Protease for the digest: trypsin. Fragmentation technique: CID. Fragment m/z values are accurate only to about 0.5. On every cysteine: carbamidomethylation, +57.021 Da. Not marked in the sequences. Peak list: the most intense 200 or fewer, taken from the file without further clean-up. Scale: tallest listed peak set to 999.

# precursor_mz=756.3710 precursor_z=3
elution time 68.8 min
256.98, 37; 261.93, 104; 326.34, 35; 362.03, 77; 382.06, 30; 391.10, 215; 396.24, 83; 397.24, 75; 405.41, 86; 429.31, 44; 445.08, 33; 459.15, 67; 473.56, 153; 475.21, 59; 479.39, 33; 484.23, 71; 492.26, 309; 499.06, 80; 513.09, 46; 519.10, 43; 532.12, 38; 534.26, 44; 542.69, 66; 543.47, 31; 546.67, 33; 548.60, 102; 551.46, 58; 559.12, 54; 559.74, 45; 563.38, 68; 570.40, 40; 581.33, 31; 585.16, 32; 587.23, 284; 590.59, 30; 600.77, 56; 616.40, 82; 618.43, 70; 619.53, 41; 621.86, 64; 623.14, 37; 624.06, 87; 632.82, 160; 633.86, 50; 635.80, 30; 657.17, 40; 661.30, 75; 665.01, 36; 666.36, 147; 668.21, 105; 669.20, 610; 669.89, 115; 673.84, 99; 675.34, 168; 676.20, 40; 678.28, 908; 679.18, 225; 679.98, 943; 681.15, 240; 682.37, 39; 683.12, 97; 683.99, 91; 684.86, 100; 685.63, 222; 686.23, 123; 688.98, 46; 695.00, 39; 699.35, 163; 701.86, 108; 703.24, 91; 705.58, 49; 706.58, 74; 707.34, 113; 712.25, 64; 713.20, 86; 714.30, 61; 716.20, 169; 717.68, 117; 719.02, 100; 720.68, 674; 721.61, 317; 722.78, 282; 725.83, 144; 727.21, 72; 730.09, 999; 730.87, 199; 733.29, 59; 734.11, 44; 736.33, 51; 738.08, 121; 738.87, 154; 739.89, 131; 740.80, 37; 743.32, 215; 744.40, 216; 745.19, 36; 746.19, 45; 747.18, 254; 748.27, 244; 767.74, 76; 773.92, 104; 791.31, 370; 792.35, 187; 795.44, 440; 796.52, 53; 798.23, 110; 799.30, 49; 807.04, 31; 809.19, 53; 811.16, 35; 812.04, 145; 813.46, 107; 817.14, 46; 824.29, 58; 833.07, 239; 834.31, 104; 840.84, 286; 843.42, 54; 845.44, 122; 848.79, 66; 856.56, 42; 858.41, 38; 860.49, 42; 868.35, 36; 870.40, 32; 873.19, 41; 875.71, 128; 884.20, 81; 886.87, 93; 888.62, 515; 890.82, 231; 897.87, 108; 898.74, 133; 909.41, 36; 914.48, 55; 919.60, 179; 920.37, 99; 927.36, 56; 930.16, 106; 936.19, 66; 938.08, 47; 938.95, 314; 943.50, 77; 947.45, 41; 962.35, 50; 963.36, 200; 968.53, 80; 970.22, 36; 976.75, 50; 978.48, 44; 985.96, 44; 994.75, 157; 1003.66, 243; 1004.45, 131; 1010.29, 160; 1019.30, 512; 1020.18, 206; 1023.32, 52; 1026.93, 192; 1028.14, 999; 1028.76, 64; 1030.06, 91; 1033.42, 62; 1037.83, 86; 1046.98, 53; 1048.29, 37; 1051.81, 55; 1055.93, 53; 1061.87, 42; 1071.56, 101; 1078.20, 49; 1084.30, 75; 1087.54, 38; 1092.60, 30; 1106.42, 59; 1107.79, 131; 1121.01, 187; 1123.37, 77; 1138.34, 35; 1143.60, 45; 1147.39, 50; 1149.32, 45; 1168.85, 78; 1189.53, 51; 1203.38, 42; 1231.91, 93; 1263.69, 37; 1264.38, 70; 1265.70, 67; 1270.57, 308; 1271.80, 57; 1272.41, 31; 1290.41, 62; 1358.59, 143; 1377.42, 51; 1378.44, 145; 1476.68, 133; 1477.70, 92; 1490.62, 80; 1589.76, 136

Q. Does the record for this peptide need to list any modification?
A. No reportable modification.

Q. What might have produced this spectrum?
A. LVPYNPAYQDESVLWTESR, probability 0.99

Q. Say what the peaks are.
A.
1028.14: y17++
730.09: b13-H2O++
678.28: y5
888.62: b15++
795.44: b14++
791.31: y6
938.95: b16++
492.26: y4
840.84: y14++
587.23: b5
1003.66: b17++
679.18: y5 isotope
391.10: y3
675.34: y11++
738.87: b13++
666.36: b6-H2O or y11-H2O++
1589.76: b14
1476.68: b13
897.87: y15++
930.16: b16-H2O++
261.93: y2
1477.70: b13 isotope
396.24: y6++
1106.42: y9

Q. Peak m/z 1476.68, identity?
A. The identity of the m/z 1476.68 peak is b13: the first 13 residues (LVPYNPAYQDESV), charge 1+.

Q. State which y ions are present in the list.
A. y2, y3, y4, y5, y6, y9, y11, y14, y15 and y17.

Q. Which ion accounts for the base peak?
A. m/z 1028.14 is identified as y17++, representing the last 17 residues (PYNPAYQDESVLWTESR), charge 2+.